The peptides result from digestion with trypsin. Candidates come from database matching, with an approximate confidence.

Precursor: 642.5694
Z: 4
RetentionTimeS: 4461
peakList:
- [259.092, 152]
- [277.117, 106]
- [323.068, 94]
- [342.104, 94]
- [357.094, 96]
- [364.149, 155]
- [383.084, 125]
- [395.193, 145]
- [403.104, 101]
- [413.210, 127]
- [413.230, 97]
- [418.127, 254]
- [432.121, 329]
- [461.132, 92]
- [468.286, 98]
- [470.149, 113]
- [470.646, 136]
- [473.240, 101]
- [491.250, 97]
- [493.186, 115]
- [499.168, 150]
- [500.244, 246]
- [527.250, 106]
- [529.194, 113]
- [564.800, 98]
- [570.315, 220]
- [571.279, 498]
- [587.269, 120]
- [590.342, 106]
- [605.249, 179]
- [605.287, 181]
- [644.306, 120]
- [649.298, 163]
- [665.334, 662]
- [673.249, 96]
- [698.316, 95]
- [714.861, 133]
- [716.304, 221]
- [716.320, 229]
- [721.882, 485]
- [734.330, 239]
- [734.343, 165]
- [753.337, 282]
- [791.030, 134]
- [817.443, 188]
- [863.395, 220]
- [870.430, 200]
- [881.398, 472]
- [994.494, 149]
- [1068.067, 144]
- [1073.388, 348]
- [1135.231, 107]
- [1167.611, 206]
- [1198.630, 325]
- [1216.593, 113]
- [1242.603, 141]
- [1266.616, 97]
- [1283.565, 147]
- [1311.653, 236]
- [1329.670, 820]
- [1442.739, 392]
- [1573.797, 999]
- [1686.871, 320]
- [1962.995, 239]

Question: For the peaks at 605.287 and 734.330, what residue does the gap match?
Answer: The spacing comes out at 129.043. That corresponds to glutamate (E), residue mass 129.043.

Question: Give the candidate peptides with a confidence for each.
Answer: QLSFEEFIMLMARLTWASHEK - 99%

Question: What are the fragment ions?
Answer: 413.210 [y3], 500.244 [y4], 571.279 [y5], 1198.630 [y10], 1329.670 [y11], 665.334 [y11^2], 1442.739 [y12], 721.882 [y12^2], 1573.797 [y13], 1686.871 [y14], 1962.995 [y16], 605.287 [b5], 734.330 [b6], 881.398 [b7], 994.494 [b8], 1311.653 [y11-18], 587.269 [b5-18], 716.320 [b6-18], 863.395 [b7-18], 259.092 [internal-EE], 277.117 [internal-FE], 364.149 [internal-SFE]